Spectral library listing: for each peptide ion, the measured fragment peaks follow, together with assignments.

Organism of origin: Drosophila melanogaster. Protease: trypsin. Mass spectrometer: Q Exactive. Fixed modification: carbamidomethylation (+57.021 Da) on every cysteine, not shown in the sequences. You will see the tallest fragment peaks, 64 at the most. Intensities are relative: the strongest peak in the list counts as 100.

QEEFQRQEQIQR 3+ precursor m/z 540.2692
115.087|6%, 120.081|22% imm. F,
129.066|5%, 129.102|16%,
130.086|2%, 136.076|4%,
147.113|5%, 158.092|2% y_1-NH3,
167.081|2%, 173.129|2%,
175.119|14% y_1, 178.053|6%,
185.092|4%, 195.076|8%,
207.113|16%, 210.025|15%,
211.009|5%, 212.102|6%,
213.088|9%, 230.113|4% a_2,
231.113|4%, 240.098|8% b_2-H2O,
241.081|16% b_2-NH3, 276.136|2% internal-FQ,
286.150|2% y_2-NH3, 299.062|2%,
301.059|8%, 303.057|2%,
303.177|6% y_2, 370.125|6% b_3-NH3,
413.523|4%, 416.261|10% y_3,
419.035|2%, 470.751|6% y_7-NH3++,
479.263|19% y_7++, 518.774|2%,
526.262|2%, 527.293|2% y_4-NH3,
528.261|5%, 528.592|7%,
529.252|2%, 534.266|100% parent-H2O+++,
534.777|10% y_8-NH3++, 543.293|29% y_8++,
544.320|12% y_4, 583.309|2%,
593.265|4% b_9-H2O++, 599.309|5%,
608.318|5% y_9-NH3++, 616.829|29% y_9++,
663.830|4%, 672.346|10% y_10-H2O++,
672.839|10% y_10-NH3++, 681.349|47% y_10++,
711.403|4%, 736.864|2% y_11-H2O++,
745.873|13% y_11++, 749.329|2%,
801.413|8% y_6, 844.273|2%,
845.266|2%, 846.255|4%,
869.356|2%, 870.340|4%
Reliability: 0.99

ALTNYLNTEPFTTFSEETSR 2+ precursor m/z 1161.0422
175.118|7% y_1, 178.053|11%,
187.107|6%, 204.086|7%,
210.024|24%, 211.144|6%,
216.098|9% internal-TN, 227.102|7% internal-EP,
282.144|4%, 345.140|4% internal-NTE,
363.199|7% y_3, 379.160|7% internal-TNY,
381.214|8%, 429.213|9%,
492.242|8% y_4, 518.261|7%,
544.275|9%, 545.288|28%,
563.278|11% b_5, 566.371|5%,
576.314|8%, 608.339|7%,
676.362|4% b_6, 708.336|10%,
709.350|7%, 746.370|8%,
825.448|10%, 855.386|9% y_7,
872.407|4%, 956.432|9% y_8,
1003.469|4% b_9-NH3, 1022.515|4%,
1027.546|4%, 1057.478|8% y_9,
1107.583|9%, 1131.063|7%,
1152.542|8% parent-NH3++, 1153.063|3%,
1301.598|100% y_11, 1330.179|10%,
1330.664|12%, 1389.635|9%,
1390.647|11%, 1412.625|4% y_12-H2O,
1430.642|20% y_12, 1489.695|9%,
1490.685|17%, 1491.682|23%,
1531.688|23% y_13, 1571.868|8%,
1603.784|7%, 1604.766|8%,
1627.707|7% y_14-H2O, 1628.702|9% y_14-NH3,
1645.724|34% y_14, 1705.812|11%,
1740.785|7% y_15-H2O, 1758.828|19% y_15,
1762.832|7%, 1775.857|4%,
1776.843|8%, 1834.922|13%,
1836.874|7%, 2116.066|9%
Reliability: 0.90

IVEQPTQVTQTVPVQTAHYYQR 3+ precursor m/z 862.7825
185.165|27% a_2, 199.107|2% internal-PT,
210.025|4%, 212.103|4% internal-TQ-H2O,
213.159|23% b_2, 229.117|3% internal-VE,
230.112|6% internal-TQ, 240.097|11% internal-EQ-H2O,
258.108|9% internal-EQ, 309.155|6% internal-QPT-H2O,
311.171|2%, 313.150|6% internal-TQT-H2O,
325.186|4% internal-PVQ, 327.166|13% internal-QPT,
331.160|3% internal-TQT, 342.202|11% b_3,
357.176|5% internal-VEQ, 359.228|6%,
385.171|2%, 398.238|2%,
412.219|5%, 426.235|11% internal-PTQV,
430.229|3% internal-TQVT, 438.196|3%,
466.243|4% y_3, 470.262|6% b_4,
509.273|4%, 527.282|4% internal-PTQVT,
537.265|2%, 629.302|7% y_4,
631.817|19% y_10++, 637.328|3%,
655.337|4% internal-PTQVTQ, 681.352|2% y_11++,
706.363|5%, 731.874|2% y_12++,
738.377|6%, 743.048|4%,
756.386|4%, 766.363|10% y_5,
795.908|3% y_13++, 837.422|11% y_14-H2O++,
846.428|7% y_14++, 855.460|3%,
895.497|3%, 895.960|5% y_15++,
938.447|9% y_7, 959.987|3% y_16++,
960.501|3%, 1010.506|2% y_17++,
1050.036|3% y_18-H2O++, 1050.532|6% y_18-NH3++,
1059.042|24% y_18++, 1063.540|2%,
1066.506|9% y_8, 1114.062|3% y_19-H2O++,
1165.574|4% y_9, 1245.602|4% y_10-NH3,
1262.627|100% y_10, 1361.697|11% y_11,
1462.740|12% y_12, 1590.803|7% y_13,
1691.848|13% y_14, 1790.923|3% y_15
Reliability: 0.99